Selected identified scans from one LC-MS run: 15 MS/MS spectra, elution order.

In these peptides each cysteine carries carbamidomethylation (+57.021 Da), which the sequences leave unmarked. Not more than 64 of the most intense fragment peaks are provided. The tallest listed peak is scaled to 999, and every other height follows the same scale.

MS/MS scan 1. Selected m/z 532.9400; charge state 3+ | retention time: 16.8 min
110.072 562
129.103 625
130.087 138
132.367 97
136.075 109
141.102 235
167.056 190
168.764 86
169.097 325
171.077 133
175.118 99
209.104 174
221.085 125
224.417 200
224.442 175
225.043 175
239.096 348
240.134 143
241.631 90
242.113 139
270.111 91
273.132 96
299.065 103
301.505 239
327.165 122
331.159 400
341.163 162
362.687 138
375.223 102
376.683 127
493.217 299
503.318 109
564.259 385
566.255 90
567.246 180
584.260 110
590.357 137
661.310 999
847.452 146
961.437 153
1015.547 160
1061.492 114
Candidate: KVAHTVYHPAGTCR, 90%
Calculated monoisotopic mass: 1595.7991 Da | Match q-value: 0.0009
Fragment assignments:
110.07 immonium H
136.08 immonium Y
141.10 b3-H2O(2+)
175.12 y1
327.17 internal-PAGT
331.16 y6(2+)
493.22 y4
564.26 y5
661.31 y6
961.44 y8
1015.55 b9-H2O

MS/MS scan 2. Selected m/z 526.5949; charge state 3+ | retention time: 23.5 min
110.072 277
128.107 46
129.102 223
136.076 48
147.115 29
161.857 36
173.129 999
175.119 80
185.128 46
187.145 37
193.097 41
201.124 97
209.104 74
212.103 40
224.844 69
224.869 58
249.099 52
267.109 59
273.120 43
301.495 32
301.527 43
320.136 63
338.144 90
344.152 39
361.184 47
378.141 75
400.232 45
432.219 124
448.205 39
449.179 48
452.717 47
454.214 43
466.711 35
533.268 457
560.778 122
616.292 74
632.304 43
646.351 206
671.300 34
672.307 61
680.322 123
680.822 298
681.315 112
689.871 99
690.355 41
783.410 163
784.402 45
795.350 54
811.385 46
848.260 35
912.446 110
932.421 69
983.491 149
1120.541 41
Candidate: SLQEHAEHLTAARD, 99%
Calculated monoisotopic mass: 1576.7594 Da | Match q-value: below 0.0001
Fragment assignments:
110.07 immonium H
173.13 a2
201.12 b2
209.10 internal-HA
249.10 internal-EH-H2O
267.11 internal-EH
273.12 y2-NH3
320.14 internal-EHA-H2O
338.14 internal-EHA
344.15 y3-NH3
361.18 y3
400.23 internal-TAAR
432.22 y4
466.71 b8(2+)
533.27 y5
560.78 y10(2+)
616.29 y11-H2O(2+)
646.35 y6
680.32 y12-H2O(2+)
680.82 y12-NH3(2+)
783.41 y7
912.45 y8
932.42 b8
983.49 y9
1120.54 y10

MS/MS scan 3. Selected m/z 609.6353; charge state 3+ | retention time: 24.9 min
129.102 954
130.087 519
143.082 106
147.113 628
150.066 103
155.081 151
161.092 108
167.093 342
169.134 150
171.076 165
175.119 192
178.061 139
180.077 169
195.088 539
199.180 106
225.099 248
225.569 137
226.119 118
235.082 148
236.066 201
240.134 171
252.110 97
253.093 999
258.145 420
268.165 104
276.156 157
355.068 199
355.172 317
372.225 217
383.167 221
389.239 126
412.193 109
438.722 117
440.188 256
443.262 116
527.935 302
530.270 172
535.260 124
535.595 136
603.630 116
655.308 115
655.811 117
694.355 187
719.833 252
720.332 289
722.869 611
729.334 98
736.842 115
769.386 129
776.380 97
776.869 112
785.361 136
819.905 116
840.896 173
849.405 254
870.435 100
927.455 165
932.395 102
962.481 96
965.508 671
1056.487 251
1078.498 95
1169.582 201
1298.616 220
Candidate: STGHGPLVSDRSDELEK, 99%
Calculated monoisotopic mass: 1825.8806 Da | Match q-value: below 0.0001
Fragment assignments:
129.10 y1-H2O
130.09 y1-NH3
147.11 y1
161.09 a2
171.08 b2-H2O
252.11 internal-GHG
258.15 y2-H2O
268.17 internal-GPL
276.16 y2
355.17 a4
383.17 b4
389.24 y3
412.19 a5
438.72 y7(2+)
440.19 b5
527.94 y14(3+)
603.63 precursor-H2O(3+)
655.31 b13(2+)
655.81 b13(2+) iso1
694.36 y12(2+)
719.83 b14(2+)
720.33 y6
722.87 y13(2+)
776.38 b15(2+)
819.91 y15(2+)
840.90 b16(2+)
870.44 y16(2+)
1078.50 y9

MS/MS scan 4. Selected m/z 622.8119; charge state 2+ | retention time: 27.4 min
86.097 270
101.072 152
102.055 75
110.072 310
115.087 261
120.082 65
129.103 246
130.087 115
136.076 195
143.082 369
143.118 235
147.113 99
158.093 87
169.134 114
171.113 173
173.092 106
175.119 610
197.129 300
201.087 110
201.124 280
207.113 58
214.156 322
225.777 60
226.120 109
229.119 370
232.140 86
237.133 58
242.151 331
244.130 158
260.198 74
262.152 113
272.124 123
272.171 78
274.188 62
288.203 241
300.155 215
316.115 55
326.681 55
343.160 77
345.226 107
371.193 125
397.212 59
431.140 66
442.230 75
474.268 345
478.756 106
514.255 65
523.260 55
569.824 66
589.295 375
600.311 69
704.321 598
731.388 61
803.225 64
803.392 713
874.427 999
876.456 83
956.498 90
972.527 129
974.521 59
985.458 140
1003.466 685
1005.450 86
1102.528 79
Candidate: AAVEAVDDEAVR, 99%
Calculated monoisotopic mass: 1243.6044 Da | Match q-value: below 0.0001
Fragment assignments:
102.06 immonium E
115.09 a2
143.08 b2
143.12 internal-AV-CO
158.09 y1-NH3
171.11 internal-AV
173.09 internal-EA-CO
175.12 y1
201.09 internal-EA
201.12 internal-VE-CO
214.16 a3
229.12 internal-VE
242.15 b3
274.19 y2
300.16 internal-AVE
316.12 internal-DEA
345.23 y3
371.19 b4
431.14 internal-DDEA
442.23 b5
474.27 y4
589.30 y5
704.32 y6
803.39 y7
874.43 y8
985.46 y9-H2O
1003.47 y9

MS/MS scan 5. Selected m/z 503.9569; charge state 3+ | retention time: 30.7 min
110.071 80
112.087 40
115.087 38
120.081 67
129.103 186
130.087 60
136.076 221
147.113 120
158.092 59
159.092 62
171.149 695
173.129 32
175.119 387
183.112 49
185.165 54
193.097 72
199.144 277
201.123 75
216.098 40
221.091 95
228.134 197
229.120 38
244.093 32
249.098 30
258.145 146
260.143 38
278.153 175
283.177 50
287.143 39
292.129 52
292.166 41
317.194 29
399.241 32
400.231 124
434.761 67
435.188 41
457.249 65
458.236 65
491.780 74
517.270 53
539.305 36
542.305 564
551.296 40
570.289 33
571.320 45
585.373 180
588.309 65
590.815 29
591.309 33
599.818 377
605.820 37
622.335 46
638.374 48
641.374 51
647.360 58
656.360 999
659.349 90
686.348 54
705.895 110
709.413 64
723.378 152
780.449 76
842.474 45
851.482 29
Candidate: VVLDTNAAAVRPGAR, 99%
Calculated monoisotopic mass: 1508.8423 Da | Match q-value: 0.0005
Fragment assignments:
112.09 immonium R-NH3
158.09 y1-NH3
171.15 a2
175.12 y1
199.14 b2
201.12 internal-LD-CO
216.10 internal-TN
229.12 internal-LD
399.24 y8(2+)
400.23 y4
434.76 y9(2+)
491.78 y10(2+)
539.31 y5-NH3
542.31 y11(2+)
590.82 y12-H2O(2+)
591.31 y12-NH3(2+)
599.82 y12(2+)
638.37 y6-NH3
647.36 y13-H2O(2+)
656.36 y13(2+)
705.90 y14(2+)
709.41 y7-NH3
780.45 y8-NH3
851.48 y9-NH3

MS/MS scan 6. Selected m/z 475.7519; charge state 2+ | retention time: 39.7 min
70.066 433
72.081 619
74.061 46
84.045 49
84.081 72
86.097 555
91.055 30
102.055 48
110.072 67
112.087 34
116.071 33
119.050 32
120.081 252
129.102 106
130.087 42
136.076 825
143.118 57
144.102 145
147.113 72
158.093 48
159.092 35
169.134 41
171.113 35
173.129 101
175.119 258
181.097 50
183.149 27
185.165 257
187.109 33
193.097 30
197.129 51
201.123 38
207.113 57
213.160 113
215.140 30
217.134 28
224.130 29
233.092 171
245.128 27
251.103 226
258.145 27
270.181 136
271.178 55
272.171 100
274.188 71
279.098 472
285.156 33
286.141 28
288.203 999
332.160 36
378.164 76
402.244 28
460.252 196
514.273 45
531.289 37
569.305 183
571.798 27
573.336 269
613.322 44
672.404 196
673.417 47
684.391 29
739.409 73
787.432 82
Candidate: YDVIGDIR, 99%
Calculated monoisotopic mass: 949.4869 Da | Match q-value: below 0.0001
Fragment assignments:
72.08 immonium V
86.10 immonium L/I
112.09 immonium R-NH3
136.08 immonium Y
143.12 internal-IG-CO
158.09 y1-NH3
171.11 internal-IG
175.12 y1
185.17 internal-VI-CO
213.16 internal-VI
251.10 a2
270.18 internal-VIG
271.18 y2-NH3
279.10 b2
286.14 internal-IGD
288.20 y2
378.16 b3
460.25 y4
573.34 y5
672.40 y6
787.43 y7

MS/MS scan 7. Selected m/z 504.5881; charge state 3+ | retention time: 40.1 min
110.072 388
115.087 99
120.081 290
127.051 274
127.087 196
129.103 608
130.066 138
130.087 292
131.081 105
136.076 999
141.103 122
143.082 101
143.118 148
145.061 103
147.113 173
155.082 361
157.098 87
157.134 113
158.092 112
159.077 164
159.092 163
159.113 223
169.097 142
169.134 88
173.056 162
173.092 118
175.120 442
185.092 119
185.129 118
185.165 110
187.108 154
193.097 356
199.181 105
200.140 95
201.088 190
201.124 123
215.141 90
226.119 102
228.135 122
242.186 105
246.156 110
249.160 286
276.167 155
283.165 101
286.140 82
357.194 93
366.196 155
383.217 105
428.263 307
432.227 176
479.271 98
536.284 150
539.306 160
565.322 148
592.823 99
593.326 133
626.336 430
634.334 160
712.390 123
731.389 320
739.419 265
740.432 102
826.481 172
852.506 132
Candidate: GDESAAELLSGVHAR, 99%
Calculated monoisotopic mass: 1510.7376 Da | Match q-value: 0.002
Fragment assignments:
110.07 immonium H
145.06 a2
158.09 y1-NH3
173.06 b2
175.12 y1
246.16 y2
383.22 y3
539.31 y5
626.34 y6
739.42 y7
852.51 y8

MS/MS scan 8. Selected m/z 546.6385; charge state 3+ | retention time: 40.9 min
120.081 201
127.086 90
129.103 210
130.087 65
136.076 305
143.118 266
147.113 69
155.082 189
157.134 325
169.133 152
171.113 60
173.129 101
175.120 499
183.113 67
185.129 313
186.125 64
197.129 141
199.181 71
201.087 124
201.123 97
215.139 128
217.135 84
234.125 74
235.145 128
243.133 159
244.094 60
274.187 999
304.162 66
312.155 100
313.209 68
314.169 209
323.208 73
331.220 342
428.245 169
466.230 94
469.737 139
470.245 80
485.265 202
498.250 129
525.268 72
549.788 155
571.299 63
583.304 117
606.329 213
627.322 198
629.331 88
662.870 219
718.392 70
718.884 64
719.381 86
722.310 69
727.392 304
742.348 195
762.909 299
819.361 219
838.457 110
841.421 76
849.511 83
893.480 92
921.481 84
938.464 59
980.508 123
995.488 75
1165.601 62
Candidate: IAELLENPGIAADRR, 99%
Calculated monoisotopic mass: 1636.8897 Da | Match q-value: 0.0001
Fragment assignments:
157.13 a2
175.12 y1
185.13 b2
313.21 y2-H2O
314.17 b3
331.22 y2
428.25 y8(2+)
485.27 y9(2+)
525.27 internal-PGIAAD
549.79 y10(2+)
571.30 y5-NH3
606.33 y11(2+)
662.87 y12(2+)
718.39 y13-H2O(2+)
718.88 y13-NH3(2+)
719.38 y13-NH3(2+) iso1
727.39 y13(2+)
762.91 y14(2+)
838.46 y8-NH3

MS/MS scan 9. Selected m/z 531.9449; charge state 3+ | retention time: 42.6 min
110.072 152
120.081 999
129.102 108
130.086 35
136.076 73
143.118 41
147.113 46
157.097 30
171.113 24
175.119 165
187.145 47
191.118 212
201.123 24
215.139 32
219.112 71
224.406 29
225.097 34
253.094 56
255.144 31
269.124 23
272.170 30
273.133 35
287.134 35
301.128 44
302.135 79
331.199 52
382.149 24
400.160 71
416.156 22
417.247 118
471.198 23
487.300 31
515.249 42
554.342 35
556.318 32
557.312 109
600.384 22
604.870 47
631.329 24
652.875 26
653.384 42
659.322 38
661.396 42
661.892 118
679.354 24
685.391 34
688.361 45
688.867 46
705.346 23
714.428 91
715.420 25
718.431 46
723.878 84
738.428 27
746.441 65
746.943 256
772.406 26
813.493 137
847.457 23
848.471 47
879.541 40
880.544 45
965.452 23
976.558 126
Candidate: FAFDHYVNLRPSK, 99%
Calculated monoisotopic mass: 1592.8100 Da | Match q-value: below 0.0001
Fragment assignments:
110.07 immonium H
120.08 immonium F
129.10 y1-H2O
130.09 y1-NH3
136.08 immonium Y
147.11 y1
157.10 y3-H2O(2+)
191.12 a2
219.11 b2
225.10 internal-DH-CO
253.09 internal-DH
273.13 internal-HY-CO
301.13 internal-HY
331.20 y3
400.16 internal-FDH
416.16 internal-DHY
471.20 internal-AFDH
487.30 y4
557.31 y9(2+)
600.38 y5
679.35 y11-H2O(2+)
688.36 y11(2+)
688.87 y11(2+) iso1
714.43 y6
723.88 y12(2+)
813.49 y7
976.56 y8

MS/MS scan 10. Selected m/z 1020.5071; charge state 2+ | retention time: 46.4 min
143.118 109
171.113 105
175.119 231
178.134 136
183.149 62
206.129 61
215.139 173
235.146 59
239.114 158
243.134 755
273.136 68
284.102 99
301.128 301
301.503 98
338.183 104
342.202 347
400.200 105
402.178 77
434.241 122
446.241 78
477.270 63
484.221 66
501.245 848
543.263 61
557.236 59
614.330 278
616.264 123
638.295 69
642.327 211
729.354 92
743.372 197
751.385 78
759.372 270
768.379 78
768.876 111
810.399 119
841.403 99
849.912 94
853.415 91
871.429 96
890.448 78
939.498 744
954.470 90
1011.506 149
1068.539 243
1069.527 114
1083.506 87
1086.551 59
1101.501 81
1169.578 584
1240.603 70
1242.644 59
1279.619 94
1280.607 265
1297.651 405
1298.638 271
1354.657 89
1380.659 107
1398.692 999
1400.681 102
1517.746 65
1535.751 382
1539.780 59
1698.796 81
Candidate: LEVYHTQTEPIIDYYR, 99%
Calculated monoisotopic mass: 2039.0000 Da | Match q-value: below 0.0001
Fragment assignments:
175.12 y1
215.14 a2
239.11 internal-HT
243.13 b2
273.14 internal-YH-CO
301.13 internal-YH
338.18 y2
342.20 b3
400.20 internal-VYH
402.18 internal-YHT
484.22 y3-NH3
501.25 y3
614.33 a5
642.33 b5
729.35 y5
743.37 b6
759.37 y12-H2O(2+)
768.38 y12(2+)
768.88 y12(2+) iso1
841.40 y13-NH3(2+)
849.91 y13(2+)
853.42 b7-H2O
871.43 b7
890.45 y14-H2O(2+)
939.50 y7
954.47 b8-H2O
1011.51 precursor-H2O(2+)
1068.54 y8
1083.51 b9-H2O
1169.58 y9
1279.62 y10-H2O
1280.61 y10-NH3
1297.65 y10
1398.69 y11
1517.75 y12-H2O
1535.75 y12
1539.78 b13
1698.80 y13

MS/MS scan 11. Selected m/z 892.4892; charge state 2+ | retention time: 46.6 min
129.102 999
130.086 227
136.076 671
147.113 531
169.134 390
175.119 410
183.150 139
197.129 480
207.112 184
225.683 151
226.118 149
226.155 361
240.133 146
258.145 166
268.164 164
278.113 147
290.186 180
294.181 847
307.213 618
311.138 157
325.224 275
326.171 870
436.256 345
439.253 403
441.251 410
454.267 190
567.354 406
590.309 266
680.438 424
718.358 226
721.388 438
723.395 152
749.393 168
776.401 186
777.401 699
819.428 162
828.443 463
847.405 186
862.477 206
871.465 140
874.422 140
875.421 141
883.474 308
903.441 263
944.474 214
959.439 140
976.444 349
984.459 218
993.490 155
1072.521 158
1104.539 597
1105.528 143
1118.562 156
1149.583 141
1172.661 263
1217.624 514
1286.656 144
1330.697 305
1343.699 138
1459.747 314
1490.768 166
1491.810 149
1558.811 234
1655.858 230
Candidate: KPVEILKEENYFFK, 99%
Calculated monoisotopic mass: 1782.9556 Da | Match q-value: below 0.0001
Fragment assignments:
129.10 y1-H2O
130.09 y1-NH3
136.08 immonium Y
147.11 y1
169.13 internal-PV-CO
197.13 internal-PV
226.16 b2
240.13 internal-KE-H2O
258.15 internal-KE
278.11 internal-NY
294.18 y2
307.21 b3-H2O
311.14 internal-YF
325.22 b3
326.17 internal-PVE
436.26 b4-H2O
439.25 internal-PVEI
441.25 y3
454.27 b4
567.35 b5
680.44 b6
718.36 y5
819.43 b13(2+)
828.44 y13(2+)
847.41 y6
883.47 precursor-H2O(2+)
976.44 y7
1104.54 y8
1217.62 y9
1330.70 y10
1343.70 b11
1459.75 y11
1490.77 b12
1558.81 y12
1655.86 y13

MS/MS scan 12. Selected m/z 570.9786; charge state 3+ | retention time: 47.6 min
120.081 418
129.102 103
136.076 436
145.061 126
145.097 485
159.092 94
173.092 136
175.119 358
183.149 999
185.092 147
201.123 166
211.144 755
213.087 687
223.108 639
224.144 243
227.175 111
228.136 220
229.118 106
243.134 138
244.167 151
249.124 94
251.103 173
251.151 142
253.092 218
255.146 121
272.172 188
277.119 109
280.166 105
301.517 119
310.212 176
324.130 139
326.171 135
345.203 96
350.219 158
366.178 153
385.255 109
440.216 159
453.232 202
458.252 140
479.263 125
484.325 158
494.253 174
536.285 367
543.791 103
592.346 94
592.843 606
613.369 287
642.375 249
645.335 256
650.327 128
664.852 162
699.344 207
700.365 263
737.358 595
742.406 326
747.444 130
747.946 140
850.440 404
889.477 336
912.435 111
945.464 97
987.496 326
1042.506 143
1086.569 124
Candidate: TAPLIEVHISNPYTR, 99%
Calculated monoisotopic mass: 1709.9101 Da | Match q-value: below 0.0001
Fragment assignments:
136.08 immonium Y
145.10 a2
173.09 b2
175.12 y1
350.22 internal-VHI
366.18 internal-EVH
479.26 internal-IEVH
494.25 y8(2+)
536.29 y4
543.79 y9(2+)
650.33 y5
664.85 y11(2+)
737.36 y6
850.44 y7
987.50 y8
1086.57 y9

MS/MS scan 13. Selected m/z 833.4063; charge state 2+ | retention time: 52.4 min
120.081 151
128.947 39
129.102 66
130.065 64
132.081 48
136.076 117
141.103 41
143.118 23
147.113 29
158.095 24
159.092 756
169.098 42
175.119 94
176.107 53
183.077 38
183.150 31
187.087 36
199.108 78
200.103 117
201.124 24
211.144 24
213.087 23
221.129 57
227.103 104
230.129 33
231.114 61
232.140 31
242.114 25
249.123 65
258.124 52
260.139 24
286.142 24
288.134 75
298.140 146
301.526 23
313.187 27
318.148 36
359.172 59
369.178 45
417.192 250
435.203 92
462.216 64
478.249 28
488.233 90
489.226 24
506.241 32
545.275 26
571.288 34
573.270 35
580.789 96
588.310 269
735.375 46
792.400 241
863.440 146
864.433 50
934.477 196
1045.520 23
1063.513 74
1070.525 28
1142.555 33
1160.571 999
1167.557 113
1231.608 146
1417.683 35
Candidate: FTWAPEAAGFPASTGR, 99%
Calculated monoisotopic mass: 1664.7947 Da | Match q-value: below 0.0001
Fragment assignments:
120.08 immonium F
141.10 internal-AP-CO
158.10 y1-NH3
159.09 immonium W
169.10 internal-AP
175.12 y1
199.11 internal-PE-CO
200.10 internal-AAG
221.13 a2
227.10 internal-PE
230.13 internal-WA-CO
231.11 b2-H2O
232.14 y2
249.12 b2
258.12 internal-WA
260.14 internal-TW-CO
288.13 internal-TW
298.14 internal-APE
359.17 internal-TWA
369.18 internal-APEA
417.19 b3-H2O
435.20 b3
478.25 a4
488.23 b4-H2O
506.24 b4
571.29 y6-NH3
573.27 internal-PEAAGF
580.79 y12(2+)
588.31 y6
735.38 y7
792.40 y8
863.44 y9
934.48 y10
1063.51 y11
1142.56 y12-H2O
1160.57 y12
1231.61 y13
1417.68 y14

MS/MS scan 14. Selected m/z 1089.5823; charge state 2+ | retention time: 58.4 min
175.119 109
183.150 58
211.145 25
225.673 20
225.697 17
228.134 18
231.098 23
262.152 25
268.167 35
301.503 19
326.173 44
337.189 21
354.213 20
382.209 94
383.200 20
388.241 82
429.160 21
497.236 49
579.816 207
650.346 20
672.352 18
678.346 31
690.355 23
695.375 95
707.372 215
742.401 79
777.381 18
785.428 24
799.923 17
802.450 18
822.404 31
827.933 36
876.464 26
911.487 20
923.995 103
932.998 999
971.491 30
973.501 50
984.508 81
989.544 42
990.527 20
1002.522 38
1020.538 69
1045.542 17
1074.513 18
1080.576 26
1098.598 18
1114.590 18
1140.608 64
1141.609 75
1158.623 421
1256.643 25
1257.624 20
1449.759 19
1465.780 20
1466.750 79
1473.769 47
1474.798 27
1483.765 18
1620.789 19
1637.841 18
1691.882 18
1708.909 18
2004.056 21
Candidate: VVDPLGNPIDGLGEIATEGRR, 90%
Calculated monoisotopic mass: 2177.1440 Da | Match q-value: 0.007
Fragment assignments:
175.12 y1
183.15 internal-PL-CO
211.15 internal-PL
228.13 internal-GLG
231.10 internal-TE
268.17 internal-PLG
326.17 internal-DPL
382.21 internal-PLGN
388.24 y3
579.82 y11(2+)
672.35 y6-NH3
678.35 b7-NH3
695.38 b7
742.40 y14(2+)
785.43 y7-NH3
802.45 y7
827.93 y16(2+)
924.00 y18-H2O(2+)
933.00 y18(2+)
971.49 y9-NH3
990.53 y19(2+)
1002.52 b20(2+)
1020.54 b10
1080.58 precursor-H2O(2+)
1140.61 y11-H2O
1141.61 y11-NH3
1158.62 y11
1256.64 y12-NH3
1465.78 y14-H2O
1466.75 y14-NH3
1483.77 y14
1637.84 y16-NH3
2004.06 b20

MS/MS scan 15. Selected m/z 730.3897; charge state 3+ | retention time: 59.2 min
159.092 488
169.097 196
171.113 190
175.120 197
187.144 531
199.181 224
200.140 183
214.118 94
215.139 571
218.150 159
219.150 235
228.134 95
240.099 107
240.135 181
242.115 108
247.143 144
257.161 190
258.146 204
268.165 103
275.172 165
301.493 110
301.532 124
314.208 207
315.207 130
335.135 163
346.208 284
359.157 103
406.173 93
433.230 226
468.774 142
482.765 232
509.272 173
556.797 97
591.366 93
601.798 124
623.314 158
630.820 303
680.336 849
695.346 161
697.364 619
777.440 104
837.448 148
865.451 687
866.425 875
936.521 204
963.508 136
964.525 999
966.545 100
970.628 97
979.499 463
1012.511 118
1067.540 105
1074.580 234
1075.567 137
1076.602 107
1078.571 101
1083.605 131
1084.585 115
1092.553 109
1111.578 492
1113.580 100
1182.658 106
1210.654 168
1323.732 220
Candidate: AVASRPDPAVFVLWGNYAQK, 99%
Calculated monoisotopic mass: 2188.1429 Da | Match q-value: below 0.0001
Fragment assignments:
159.09 immonium W
169.10 internal-PA
171.11 b2
219.15 internal-VF-CO
247.14 internal-VF
257.16 y2-H2O
258.15 y2-NH3
268.17 internal-PAV
275.17 y2
335.14 internal-GNY
346.21 y3
406.17 internal-GNYA
433.23 b9(2+)
482.77 b10(2+)
509.27 y4
623.31 y5
680.34 y6
697.36 b7
865.45 b9
866.43 y7
936.52 a10
964.53 b10
979.50 y8
1078.57 y9
1111.58 b11
1182.66 a12
1210.65 b12
1323.73 b13

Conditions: Source organism: Streptomyces peucetius subsp. caesius. The protein sample was treated with trypsin for digestion. Fragmentation by HCD; spectra measured on Q Exactive HF.